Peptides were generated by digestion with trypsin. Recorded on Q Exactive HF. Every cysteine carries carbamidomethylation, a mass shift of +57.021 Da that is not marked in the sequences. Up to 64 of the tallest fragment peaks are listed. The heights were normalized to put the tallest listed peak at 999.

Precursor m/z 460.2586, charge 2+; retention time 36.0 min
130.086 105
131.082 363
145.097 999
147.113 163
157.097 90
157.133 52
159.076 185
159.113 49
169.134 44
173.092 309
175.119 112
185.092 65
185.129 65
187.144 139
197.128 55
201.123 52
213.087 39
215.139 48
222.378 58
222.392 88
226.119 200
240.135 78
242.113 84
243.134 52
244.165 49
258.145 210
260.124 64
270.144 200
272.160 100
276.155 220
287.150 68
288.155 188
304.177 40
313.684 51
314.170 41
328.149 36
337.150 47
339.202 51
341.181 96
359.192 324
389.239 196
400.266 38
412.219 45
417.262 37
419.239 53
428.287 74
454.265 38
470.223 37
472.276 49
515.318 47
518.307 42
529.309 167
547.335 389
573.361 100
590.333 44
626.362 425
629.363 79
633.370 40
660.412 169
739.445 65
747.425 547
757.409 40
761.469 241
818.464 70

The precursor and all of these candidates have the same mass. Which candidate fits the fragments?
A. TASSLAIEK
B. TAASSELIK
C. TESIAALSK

TASSLAIEK, candidate A. Matches among the b and y ions: 8 for A, 4 for B and 2 for C.

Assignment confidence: almost certain, 99%
Fragment annotation:
- 145.10: a(2)
- 747.43: y(7)
- 131.08: int AS-CO
- 359.19: int ASSL
- 173.09: b(2)
- 276.16: y(2)
- 258.15: y(2)-H2O
- 270.14: int SSL-H2O
- 389.24: y(3)
- 288.16: int SSL
- 159.08: int AS
- 147.11: y(1)
- 130.09: y(1)-NH3
- 272.16: int SLA
- 573.36: y(5)
- 242.11: b(3)-H2O
- 818.46: y(8)
- 185.13: int LA
- 260.12: b(3)
- 243.13: int IE
- 157.13: int LA-CO
- 201.12: int SL
- 215.14: int IE-CO
- 314.17: int AIE